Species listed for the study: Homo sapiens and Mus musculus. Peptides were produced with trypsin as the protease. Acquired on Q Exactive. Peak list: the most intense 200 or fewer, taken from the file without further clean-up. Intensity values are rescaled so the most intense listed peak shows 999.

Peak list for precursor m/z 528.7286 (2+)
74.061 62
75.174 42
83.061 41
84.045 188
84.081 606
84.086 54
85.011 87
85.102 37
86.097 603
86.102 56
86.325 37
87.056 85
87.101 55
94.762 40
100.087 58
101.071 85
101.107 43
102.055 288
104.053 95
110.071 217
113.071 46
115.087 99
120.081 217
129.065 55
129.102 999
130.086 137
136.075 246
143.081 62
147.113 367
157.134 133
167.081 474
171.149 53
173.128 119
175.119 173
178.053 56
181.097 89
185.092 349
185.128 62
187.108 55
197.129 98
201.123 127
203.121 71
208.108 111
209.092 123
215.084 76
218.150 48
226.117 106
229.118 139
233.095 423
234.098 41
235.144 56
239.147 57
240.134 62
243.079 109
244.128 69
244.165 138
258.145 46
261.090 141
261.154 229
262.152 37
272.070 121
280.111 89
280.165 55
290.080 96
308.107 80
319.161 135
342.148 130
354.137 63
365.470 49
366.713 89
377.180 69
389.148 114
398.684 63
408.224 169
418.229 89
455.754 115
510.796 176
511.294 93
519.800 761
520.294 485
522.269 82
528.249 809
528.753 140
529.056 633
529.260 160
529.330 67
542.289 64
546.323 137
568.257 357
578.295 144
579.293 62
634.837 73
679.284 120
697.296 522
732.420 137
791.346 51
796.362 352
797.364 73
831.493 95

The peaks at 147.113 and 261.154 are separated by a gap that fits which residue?
Taking the difference yields 114.041, in agreement with asparagine (N), residue mass 114.043.

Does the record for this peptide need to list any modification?
Yes - carbamidomethylation on C5.

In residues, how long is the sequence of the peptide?
The peptide is 8 residues long.

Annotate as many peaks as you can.
y(1) at 147.113, y(2) at 261.154, y(3) at 408.224, y(4) at 568.257, y(5) at 697.296, y(6) at 796.362, y(6)^2 at 398.684, b(2) at 261.090, y(1)-H2O at 129.102, y(1)-NH3 at 130.086, y(2)-NH3 at 244.128, y(5)-H2O at 679.284, b(2)-H2O at 243.079, b(3)-H2O at 342.148, a(1) at 102.055, a(2) at 233.095, internal-VEC[Carbamidomethyl] at 389.148, immonium E-H2O at 84.045, immonium K-NH3 at 84.081, immonium N at 87.056, immonium K at 101.107, immonium M at 104.053, immonium F at 120.081, a(2) M+1 at 234.098, y(6) M+1 at 797.364

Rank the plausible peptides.
EMVEC[Carbamidomethyl]FNK 0.99

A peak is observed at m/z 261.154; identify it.
The signal at m/z 261.154 is annotated y(2): the last 2 residues (NK), charge 1+.

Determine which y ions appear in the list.
y1, y2, y3, y4, y5 and y6.

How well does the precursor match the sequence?
Against the calculated m/z of 528.7281, the error is +1.0 ppm.